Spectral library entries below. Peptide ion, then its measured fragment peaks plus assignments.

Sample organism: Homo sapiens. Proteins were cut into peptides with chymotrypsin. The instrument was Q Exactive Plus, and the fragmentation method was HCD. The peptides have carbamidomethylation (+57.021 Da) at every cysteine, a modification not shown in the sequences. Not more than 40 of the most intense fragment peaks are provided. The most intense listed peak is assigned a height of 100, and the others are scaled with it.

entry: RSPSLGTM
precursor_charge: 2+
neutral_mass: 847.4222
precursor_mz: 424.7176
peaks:
104.053: 34 "imm(M)" | 110.071: 16 | 113.071: 8 | 120.066: 8 | 120.081: 27 | 129.102: 58 | 131.081: 10 "int GT-CO" | 133.032: 27 | 150.058: 100 "y1" | 156.076: 10
159.076: 14 "int GT" | 159.092: 13 | 166.086: 8 | 171.076: 8 | 176.073: 9 | 188.070: 14 | 226.118: 9 | 233.095: 9 "y2-H2O" | 251.105: 23 "y2" | 290.116: 72 "y3-H2O"
327.191: 9 | 368.708: 19 | 410.213: 12 "b4-H2O" | 415.712: 43 "parent-H2O++" | 428.224: 41 "b4" | 484.303: 13 | 493.634: 8 | 500.284: 18 | 512.210: 11 | 513.314: 56 "a5"
517.325: 16 | 517.660: 12 | 541.308: 64 "b5" | 570.337: 16 "a6" | 598.330: 88 "b6" | 655.351: 17 | 671.383: 41 "a7" | 681.367: 15 "b7-H2O" | 699.376: 38 "b7" | 751.421: 10
Estimated confidence: very strong, 99%

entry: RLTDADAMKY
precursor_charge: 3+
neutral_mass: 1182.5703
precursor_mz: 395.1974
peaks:
102.055: 11 | 110.072: 23 | 120.081: 97 | 129.102: 100 | 132.102: 8 | 136.076: 15 "imm(Y)" | 141.066: 7 | 143.081: 7 | 159.076: 8 | 159.113: 5
165.055: 6 | 166.086: 21 | 182.081: 8 "y1" | 187.071: 5 | 197.128: 18 | 212.138: 7 | 226.155: 7 | 230.115: 5 | 230.150: 22 | 235.107: 15
253.118: 23 | 257.139: 7 | 260.143: 9 | 270.192: 9 "b2" | 285.134: 7 | 306.144: 8 | 310.176: 17 "y2" | 313.157: 5 | 331.677: 7 | 371.239: 5 "b3"
406.279: 22 | 441.215: 9 "y3" | 461.795: 12 | 486.267: 54 "b4" | 502.273: 6 | 512.250: 6 "y4" | 557.303: 14 "b5" | 627.281: 6 "y5" | 641.362: 5 | 672.331: 13 "b6"
Estimated confidence: very strong, 99%